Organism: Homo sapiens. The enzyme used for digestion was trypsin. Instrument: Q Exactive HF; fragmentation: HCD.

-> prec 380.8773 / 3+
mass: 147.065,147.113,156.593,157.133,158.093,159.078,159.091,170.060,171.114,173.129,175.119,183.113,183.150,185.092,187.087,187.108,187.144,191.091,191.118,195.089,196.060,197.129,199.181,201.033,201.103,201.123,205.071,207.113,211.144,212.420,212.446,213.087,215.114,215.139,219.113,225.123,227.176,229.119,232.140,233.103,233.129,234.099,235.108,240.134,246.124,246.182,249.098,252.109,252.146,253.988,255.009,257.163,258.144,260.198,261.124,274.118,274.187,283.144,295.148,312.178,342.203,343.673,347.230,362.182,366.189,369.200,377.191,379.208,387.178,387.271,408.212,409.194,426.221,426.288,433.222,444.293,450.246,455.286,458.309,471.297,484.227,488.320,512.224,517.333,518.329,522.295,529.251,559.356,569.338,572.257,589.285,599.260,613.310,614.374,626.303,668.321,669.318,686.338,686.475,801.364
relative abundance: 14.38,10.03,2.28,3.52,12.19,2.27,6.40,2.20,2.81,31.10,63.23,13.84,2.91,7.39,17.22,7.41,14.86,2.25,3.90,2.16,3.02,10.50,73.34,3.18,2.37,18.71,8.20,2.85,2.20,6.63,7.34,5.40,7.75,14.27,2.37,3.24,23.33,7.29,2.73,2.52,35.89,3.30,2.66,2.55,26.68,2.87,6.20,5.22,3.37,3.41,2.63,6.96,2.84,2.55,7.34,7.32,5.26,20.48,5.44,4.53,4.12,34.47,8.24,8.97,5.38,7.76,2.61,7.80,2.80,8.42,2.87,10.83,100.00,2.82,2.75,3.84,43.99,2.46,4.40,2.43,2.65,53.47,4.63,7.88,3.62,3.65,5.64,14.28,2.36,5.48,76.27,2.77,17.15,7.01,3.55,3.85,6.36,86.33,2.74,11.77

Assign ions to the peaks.
156.593 y2++, 158.093 y1-NH3, 175.119 y1, 185.092 int(DP-CO), 195.089 int(GH), 199.181 a2, 201.123 int(LD-CO), 213.087 int(DP), 227.176 b2, 229.119 int(LD), 233.129 int(PY-CO), 252.109 int(GGH), 261.124 int(PY), 295.148 y5++, 312.178 y2, 342.203 int(LLD), 343.673 y6++, 369.200 y3, 408.212 y4-H2O, 409.194 y4-NH3, 426.221 y4, 455.286 b4, 512.224 int(PYGGH), 572.257 y5-NH3, 589.285 y5, 686.338 y6, 801.364 y7

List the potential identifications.
LLLDPYGGHR
Reliability: very strong, 99%
Alternative assignments: -

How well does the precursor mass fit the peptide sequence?
We calculate m/z 380.8769, so the error is +1.2 ppm.